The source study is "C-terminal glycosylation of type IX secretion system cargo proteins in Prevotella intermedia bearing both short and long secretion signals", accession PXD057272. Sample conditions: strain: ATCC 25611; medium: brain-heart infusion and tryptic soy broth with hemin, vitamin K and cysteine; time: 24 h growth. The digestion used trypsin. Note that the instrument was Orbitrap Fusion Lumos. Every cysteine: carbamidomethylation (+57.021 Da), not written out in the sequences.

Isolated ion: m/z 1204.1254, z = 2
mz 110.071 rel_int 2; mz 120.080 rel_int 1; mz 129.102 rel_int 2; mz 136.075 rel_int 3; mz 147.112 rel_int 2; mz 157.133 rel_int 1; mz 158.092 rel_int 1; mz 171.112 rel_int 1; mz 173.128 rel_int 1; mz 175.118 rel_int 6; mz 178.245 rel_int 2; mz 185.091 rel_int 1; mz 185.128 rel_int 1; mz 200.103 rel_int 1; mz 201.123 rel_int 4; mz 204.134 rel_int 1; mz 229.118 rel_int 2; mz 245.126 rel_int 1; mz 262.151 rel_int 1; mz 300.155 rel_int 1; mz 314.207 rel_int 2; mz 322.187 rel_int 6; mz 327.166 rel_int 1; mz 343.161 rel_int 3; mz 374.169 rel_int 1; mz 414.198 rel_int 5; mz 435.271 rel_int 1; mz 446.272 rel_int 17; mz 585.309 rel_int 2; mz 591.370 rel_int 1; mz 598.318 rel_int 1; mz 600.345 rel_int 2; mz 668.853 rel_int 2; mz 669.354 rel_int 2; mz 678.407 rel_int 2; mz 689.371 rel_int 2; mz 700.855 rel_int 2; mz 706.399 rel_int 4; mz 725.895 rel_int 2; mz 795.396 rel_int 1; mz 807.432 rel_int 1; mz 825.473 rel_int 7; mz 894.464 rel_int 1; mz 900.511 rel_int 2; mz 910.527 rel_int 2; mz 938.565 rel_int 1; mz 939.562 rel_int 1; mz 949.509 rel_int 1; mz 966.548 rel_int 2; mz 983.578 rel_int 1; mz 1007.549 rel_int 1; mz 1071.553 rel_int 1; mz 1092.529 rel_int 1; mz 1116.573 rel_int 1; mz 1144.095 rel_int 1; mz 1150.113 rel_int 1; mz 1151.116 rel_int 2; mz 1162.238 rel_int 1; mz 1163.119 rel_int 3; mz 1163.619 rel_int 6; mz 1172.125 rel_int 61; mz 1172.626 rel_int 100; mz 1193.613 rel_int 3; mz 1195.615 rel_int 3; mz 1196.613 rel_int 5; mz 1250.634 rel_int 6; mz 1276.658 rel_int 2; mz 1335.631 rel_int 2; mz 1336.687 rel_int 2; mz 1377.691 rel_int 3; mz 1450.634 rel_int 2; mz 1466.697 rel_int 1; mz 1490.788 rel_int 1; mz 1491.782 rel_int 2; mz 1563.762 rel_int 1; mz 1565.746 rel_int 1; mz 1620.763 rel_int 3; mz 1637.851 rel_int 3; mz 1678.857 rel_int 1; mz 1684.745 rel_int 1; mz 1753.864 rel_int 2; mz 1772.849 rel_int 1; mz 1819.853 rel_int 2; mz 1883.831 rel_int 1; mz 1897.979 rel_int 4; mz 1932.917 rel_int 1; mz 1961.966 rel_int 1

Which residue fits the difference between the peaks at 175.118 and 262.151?
Spacing 87.033 -> serine (S), residue mass 87.032.

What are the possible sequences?
AIHLRDFITM[Oxidation]GELVAYDAISR, 99%

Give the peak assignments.
y1 = 175.118; y2 = 262.151; y4 = 446.272; y7 = 795.396; y8 = 894.464; y9 = 1007.549; y11 = 1193.613; b2 = 185.128; b3 = 322.187; b4 = 435.271; b5 = 591.370; b6 = 706.399; b8 = 966.548; b12(2+) = 700.855; b17 = 1961.966; y1-NH3 = 158.092; y2-NH3 = 245.126; y12-CH4SO = 1276.658; y13-CH4SO = 1377.691; y14-CH4SO = 1490.788; y15-CH4SO = 1637.851; b6-NH3 = 689.371; b10-H2O = 1196.613; b17-CH4SO = 1897.979; a2 = 157.133; a6 = 678.407; p-CH4SO(2+) = 1172.125; p-NH3(2+) = 1195.615; Imm-H = 110.071; Imm-F = 120.080; Imm-Y = 136.075; p-CH4SO(2+) M+1 = 1172.626; y14-CH4SO M+1 = 1491.782

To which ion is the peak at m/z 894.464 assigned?
The peak at m/z 894.464 is the ion y8, which here means the last 8 residues (VAYDAISR), charge 1+.

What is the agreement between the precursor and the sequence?
The error is -0.1 ppm relative to the theoretical m/z of 1204.1256.

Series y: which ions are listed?
y1, y2, y4, y7, y8, y9 and y11.